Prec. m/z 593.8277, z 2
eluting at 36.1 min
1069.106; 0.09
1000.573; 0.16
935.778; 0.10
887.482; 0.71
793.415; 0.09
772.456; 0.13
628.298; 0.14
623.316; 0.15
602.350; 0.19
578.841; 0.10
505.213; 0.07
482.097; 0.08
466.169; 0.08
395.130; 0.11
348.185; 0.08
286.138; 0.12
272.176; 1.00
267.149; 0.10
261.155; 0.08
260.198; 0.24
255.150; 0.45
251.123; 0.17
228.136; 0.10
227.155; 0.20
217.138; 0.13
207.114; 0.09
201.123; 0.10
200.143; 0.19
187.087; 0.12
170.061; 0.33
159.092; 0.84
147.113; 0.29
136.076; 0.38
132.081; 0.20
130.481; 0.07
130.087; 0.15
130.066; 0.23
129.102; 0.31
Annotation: 272.176: a_2, 159.092: immonium W, 887.482: y_8, 129.102: y_1-H2O, 147.113: y_1, 260.198: y_2, 602.350: y_5, 1000.573: y_9, 130.087: y_1-NH3, 772.456: y_7, 286.138: int(IDG), 228.136: int(IN)
Shortlist:
- WIDGINLDIK (prob. 99%)
PTMs: none; Chemical formula: C55H87N13O16; Mass error: +1.2 ppm; Explained intensity: 52%; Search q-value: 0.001; Observed mass: 1185.641 Da

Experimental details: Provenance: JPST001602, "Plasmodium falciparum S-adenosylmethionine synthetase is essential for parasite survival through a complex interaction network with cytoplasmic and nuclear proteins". Experimental condition: organism: Plasmodium falciparum; strain: NF54; extract: streptavidin pull-down of biotinylated proteins; method: nanoLC-MS/MS Orbitrap Exploris 480 DDA positive mode. Protease used: trypsin. Frag. method: HCD.